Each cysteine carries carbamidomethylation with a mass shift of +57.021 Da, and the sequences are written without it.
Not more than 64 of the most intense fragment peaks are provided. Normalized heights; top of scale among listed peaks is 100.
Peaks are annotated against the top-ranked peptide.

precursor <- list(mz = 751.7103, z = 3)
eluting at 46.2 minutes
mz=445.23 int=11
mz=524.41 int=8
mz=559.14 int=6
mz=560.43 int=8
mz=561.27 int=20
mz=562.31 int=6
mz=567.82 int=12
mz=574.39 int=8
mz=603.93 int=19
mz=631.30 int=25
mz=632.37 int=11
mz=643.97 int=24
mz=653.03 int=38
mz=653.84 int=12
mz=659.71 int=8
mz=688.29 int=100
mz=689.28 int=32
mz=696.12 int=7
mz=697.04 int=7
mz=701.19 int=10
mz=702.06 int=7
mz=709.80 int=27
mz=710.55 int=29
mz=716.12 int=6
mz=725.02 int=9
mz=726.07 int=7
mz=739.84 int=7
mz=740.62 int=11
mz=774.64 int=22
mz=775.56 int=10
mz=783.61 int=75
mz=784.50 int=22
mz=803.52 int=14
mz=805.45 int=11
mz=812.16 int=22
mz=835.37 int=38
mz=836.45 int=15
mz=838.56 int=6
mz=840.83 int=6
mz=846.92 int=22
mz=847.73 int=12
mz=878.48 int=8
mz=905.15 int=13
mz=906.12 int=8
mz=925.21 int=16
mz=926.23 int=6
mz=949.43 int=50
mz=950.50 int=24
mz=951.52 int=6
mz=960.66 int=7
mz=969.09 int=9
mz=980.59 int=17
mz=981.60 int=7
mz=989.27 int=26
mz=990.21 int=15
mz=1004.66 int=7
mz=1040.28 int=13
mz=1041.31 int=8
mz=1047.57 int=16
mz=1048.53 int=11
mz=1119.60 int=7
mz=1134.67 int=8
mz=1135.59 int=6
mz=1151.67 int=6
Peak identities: 445.23 [y4] | 574.39 [y5 +E] | 631.30 [y6 +G] | 688.29 [y7 +G] | 835.37 [y8 +F] | 949.43 [y9 +N] | 1119.60 [y10 +K(+42.01)] | 560.43 [y10++] | 725.02 [y14++] | 846.92 [y16++ +PF] | 925.21 [y17++ +R] | 989.27 [y18++ +Q] | 561.27 [b4] | 805.45 [b6 +PF] | 1047.57 [b9 +GGQ] | 524.41 [b9++] | 1134.67 [b10 +S] | 567.82 [b10++] | 653.03 [b11++ +K(+42.01)] | 709.80 [b12++ +N] | 783.61 [b13++ +F] | 812.16 [b14++ +G] | 905.15 [b16++ +GE] | 969.09 [b17++ +Q] | 1004.66 [b18++ +A] | 1040.28 [b19++ +A] | 643.97 [b11-H2O++] | 603.93 [y11++ or b16+++] | 562.31 [b4 isotope] | 632.37 [y6 isotope] | 689.28 [y7 isotope] | 836.45 [y8 isotope] | 950.50 [y9 isotope] | 1048.53 [b9 isotope] | 1135.59 [b10 isotope]
Call: IYQRPFGGQSK(+42.01)NFGGEQAAR (confidence 99%)
Calculated monoisotopic mass: 2252.1087 Da
Mass error: +0.2 ppm
Bonds covered: 15 of 19

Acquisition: Proteolysis: trypsin. Peptides were fragmented with CID and the spectra were recorded on LTQ Orbitrap Elite. Expect fragment mass errors of up to 0.5 m/z.